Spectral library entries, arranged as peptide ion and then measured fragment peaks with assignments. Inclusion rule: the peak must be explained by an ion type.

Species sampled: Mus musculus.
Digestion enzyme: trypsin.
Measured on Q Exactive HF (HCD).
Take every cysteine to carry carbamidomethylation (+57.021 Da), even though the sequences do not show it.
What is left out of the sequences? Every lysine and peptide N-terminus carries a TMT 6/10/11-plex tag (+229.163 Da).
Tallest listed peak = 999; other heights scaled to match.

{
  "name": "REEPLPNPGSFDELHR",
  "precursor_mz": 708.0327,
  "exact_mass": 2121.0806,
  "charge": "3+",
  "mz": [120.081, 155.082, 175.119, 184.108, 212.103, 230.170, 235.108, 258.161, 295.151, 312.178, 322.682, 371.208, 425.263, 427.750, 498.288, 504.209, 515.315, 524.786, 533.299, 554.305, 616.362, 627.330, 644.357, 669.330, 741.408, 826.499, 837.466, 854.493, 903.428, 960.452, 1037.594, 1057.506, 1065.588, 1268.596],
  "intensity": [229, 78, 710, 87, 208, 999, 55, 73, 163, 62, 272, 320, 180, 91, 164, 69, 49, 45, 61, 393, 58, 271, 250, 157, 69, 562, 81, 226, 89, 257, 48, 451, 98, 75],
  "label": ["Imm-F", "PG internal", "y1", "PN-CO internal", "PN internal", "whole tag", "SF internal", "b2++", "y2-NH3", "y2", "b3++", "b4++", "y3", "b5++", "b2-NH3", "PGSFD internal", "b2", "b7-NH3++", "b7++", "y4", "a3", "b3-NH3", "b3", "y5", "b4", "a5", "b5-NH3", "b5", "y7", "y8", "a7", "y9", "b7", "y11"]
}
Conf.: confident, 99%